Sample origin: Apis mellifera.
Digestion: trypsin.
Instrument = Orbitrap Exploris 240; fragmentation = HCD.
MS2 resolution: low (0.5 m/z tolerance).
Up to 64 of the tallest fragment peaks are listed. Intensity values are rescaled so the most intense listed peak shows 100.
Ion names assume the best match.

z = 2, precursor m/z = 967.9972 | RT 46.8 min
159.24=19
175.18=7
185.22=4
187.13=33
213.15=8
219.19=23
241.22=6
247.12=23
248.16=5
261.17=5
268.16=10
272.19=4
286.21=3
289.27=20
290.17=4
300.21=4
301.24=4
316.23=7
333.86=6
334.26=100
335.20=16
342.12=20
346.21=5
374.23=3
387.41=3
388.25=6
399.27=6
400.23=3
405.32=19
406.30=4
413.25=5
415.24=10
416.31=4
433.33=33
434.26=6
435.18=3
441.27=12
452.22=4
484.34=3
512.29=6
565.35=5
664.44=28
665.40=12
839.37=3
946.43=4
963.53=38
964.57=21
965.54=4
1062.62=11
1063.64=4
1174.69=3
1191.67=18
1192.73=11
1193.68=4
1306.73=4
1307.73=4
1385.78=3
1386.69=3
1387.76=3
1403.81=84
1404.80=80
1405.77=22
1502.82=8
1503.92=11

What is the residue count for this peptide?
The peptide has 17 residues.

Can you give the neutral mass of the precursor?
1933.980 Da, which is the difference m/z − 1.00728 multiplied by 2.

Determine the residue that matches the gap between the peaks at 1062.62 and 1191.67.
Gap of 129.05 observed, consistent with residue mass 129.04 for glutamate (E).

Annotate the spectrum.
159.24  a2
175.18  y1
187.13  b2
272.19  y2-NH3
289.27  y2
316.23  b3-H2O
334.26  b3
405.32  a4
415.24  b4-H2O
433.33  b4
452.22  y3
565.35  y4
664.44  y5
665.40  y5 isotope
946.43  y8-NH3
963.53  y8
964.57  y8 isotope
1062.62  y9
1063.64  y9 isotope
1174.69  y10-NH3
1191.67  y10
1192.73  y10 isotope
1306.73  y11
1307.73  y11 isotope
1385.78  y12-H2O
1386.69  y12-NH3
1387.76  y12-NH3 isotope
1403.81  y12
1404.80  y12 isotope
1502.82  y13

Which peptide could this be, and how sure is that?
{"SVFVVPDEVPSDVLYNR": "99%"}

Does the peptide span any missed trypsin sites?
None.

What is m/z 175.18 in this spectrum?
The ion y1 accounts for m/z 175.18: the last residue (R), charge 1+.